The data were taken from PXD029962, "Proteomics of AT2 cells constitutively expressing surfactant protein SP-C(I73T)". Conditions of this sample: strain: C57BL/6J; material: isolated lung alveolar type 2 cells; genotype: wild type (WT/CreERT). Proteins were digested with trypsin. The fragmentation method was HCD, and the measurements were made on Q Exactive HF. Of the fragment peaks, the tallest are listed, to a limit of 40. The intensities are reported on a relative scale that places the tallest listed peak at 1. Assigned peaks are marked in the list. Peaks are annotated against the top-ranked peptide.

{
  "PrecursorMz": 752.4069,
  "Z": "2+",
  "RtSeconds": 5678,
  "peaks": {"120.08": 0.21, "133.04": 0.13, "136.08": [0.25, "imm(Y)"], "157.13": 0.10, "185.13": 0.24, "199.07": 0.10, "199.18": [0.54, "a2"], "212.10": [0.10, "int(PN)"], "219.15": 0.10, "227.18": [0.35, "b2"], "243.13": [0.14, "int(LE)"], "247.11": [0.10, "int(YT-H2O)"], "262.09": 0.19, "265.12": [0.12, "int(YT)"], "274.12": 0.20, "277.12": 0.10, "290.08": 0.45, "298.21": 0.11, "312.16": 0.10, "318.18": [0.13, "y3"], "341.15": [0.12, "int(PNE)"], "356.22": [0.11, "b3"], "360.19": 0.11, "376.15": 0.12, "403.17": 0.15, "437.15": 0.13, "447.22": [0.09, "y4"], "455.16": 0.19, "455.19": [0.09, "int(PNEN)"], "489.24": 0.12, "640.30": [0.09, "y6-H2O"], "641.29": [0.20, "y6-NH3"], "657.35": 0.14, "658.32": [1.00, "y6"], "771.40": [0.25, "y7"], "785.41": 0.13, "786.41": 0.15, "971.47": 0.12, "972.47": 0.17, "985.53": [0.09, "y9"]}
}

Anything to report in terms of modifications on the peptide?
Modifications to report: none.

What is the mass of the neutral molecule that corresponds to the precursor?
1502.799 Da, obtained as 2 × (m/z − 1.00728).

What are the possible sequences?
1. ILEYTLLPNENGK (confidence 99%)

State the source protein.
BPI fold-containing family B member 1 (Bpifb1, Q61114), residues 428 to 440.

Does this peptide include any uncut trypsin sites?
No site was missed.